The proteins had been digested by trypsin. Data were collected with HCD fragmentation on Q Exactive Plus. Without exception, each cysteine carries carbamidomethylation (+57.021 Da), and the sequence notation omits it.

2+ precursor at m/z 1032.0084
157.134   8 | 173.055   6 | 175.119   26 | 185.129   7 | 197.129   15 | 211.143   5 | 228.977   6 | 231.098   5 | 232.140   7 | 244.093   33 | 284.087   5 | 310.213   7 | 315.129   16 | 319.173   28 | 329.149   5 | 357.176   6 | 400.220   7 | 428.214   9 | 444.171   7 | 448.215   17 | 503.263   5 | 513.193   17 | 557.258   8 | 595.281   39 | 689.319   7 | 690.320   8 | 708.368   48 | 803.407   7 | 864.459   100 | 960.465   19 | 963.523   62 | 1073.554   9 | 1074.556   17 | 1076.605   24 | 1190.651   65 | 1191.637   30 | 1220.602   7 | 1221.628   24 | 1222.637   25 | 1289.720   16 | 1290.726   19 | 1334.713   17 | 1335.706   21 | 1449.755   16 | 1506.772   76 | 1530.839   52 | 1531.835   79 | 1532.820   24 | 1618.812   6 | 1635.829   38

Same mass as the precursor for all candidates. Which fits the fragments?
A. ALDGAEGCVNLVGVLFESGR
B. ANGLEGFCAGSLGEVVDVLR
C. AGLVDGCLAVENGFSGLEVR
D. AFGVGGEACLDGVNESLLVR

A fits best.

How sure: 90%
Annotated peaks: y1 (175.12) | y2 (232.14) | y3 (319.17) | y4 (448.22) | y5 (595.28) | y6 (708.37) | y8 (864.46) | y9 (963.52) | y10 (1076.61) | y11 (1190.65) | y12 (1289.72) | y13 (1449.76) | y14 (1506.77) | y15 (1635.83) | b2 (185.13) | b4 (357.18) | b5 (428.21) | b6 (557.26) | a2 (157.13) | a5 (400.22) | internal DG (173.06) | internal DGA (244.09) | internal GAEG (315.13) | y12+i (1290.73)